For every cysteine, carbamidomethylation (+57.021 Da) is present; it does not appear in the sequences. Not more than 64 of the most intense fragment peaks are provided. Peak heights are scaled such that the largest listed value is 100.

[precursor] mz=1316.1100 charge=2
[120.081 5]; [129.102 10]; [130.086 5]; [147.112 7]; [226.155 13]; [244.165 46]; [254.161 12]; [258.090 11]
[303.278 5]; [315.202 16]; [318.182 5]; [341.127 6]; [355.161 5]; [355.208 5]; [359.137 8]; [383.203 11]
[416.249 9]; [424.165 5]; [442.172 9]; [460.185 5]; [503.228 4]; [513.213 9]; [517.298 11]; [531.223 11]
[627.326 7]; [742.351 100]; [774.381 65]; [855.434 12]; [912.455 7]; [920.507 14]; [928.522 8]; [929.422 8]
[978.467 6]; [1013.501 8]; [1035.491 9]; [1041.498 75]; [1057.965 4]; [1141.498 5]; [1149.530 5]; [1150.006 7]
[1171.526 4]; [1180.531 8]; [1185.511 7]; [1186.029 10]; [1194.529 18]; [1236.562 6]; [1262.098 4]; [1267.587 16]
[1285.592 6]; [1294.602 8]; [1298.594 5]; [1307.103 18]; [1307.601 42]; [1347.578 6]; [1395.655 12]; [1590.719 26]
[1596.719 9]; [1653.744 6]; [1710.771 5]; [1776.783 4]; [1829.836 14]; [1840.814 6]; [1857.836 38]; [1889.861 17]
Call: PREPFDLGEPEQSNGGFPCTTAPK
Estimated probability: 0.99
Mods: only the fixed ones; Formula: C114H171N31O39S; Backbone bonds with an ion: 19 of 23; Neutral mass: 2630.205 Da
Explained peaks: 742.351: b6 | 1041.498: b9 | 774.381: y7 | 244.165: y2 | 1307.601: precursor-NH3^2 | 1857.836: b17 | 1590.719: y15 | 1307.103: precursor-H2O^2 | 1194.529: b22^2 | 1889.861: y18 | 1267.587: b11 | 315.202: y3 | 1829.836: a17 | 226.155: y2-H2O | 1395.655: b12 | 855.434: b7 | 254.161: b2 | 517.298: y5 | 531.223: internal-PCTTA | 258.090: internal-PC | 383.203: b3 | 129.102: y1-H2O | 1035.491: y10 | 416.249: y4 | 1596.719: b14 | 1180.531: y22-H2O^2 | 929.422: b17^2 | 1013.501: a9 | 359.137: internal-PCT | 147.112: y1 | 627.326: b5 | 1150.006: b21-H2O^2 | 912.455: b8 | 341.127: internal-PCT-H2O | 1236.562: y12 | 1653.744: b15 | 978.467: y9 | 1840.814: b17-NH3 | 460.185: internal-PCTT | 1149.530: y11 | 120.081: imm. F | 1710.771: b16 | 355.208: a3 | 130.086: y1-NH3 | 355.161: internal-PEQ | 1776.783: y17 | 1057.965: b19^2

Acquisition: The specimen is from Homo sapiens. Sample details: strain: HEK293; material: cells; extract: total proteome; method: SILAC labelling; fraction: 08. Proteins were digested with trypsin. Method used for fragmentation: HCD.